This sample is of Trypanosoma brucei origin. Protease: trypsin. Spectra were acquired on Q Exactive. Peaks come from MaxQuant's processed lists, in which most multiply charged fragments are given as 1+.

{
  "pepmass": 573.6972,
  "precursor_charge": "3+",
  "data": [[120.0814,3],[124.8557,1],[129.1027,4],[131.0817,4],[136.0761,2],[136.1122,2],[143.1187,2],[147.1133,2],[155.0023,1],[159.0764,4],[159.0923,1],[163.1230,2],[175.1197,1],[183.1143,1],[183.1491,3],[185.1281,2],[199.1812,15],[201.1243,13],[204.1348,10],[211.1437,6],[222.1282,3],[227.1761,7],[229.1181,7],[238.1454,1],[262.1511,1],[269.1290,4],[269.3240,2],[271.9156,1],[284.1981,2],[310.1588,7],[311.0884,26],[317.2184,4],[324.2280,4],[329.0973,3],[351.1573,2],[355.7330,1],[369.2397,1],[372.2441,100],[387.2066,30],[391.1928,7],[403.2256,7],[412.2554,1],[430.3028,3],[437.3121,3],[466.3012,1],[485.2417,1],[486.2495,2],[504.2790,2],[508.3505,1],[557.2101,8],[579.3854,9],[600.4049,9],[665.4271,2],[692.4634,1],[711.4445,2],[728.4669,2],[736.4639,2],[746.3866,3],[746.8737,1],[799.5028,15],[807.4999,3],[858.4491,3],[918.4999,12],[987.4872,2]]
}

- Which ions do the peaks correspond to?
  - 147.1133: y1
- 204.1348: y2
- 317.2184: y3
- 430.3028: y4
- 600.4049: y6
- 728.4669: y7
- 799.5028: y8
- 229.1181: b2
- 665.4271: b6
- 736.4639: b7
- 807.4999: b8
- 129.1027: y1-H2O
- 711.4445: y7-NH3
- 201.1243: a2

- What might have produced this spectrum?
  VEPLLLAALAQGIIIGK (confidence 99%)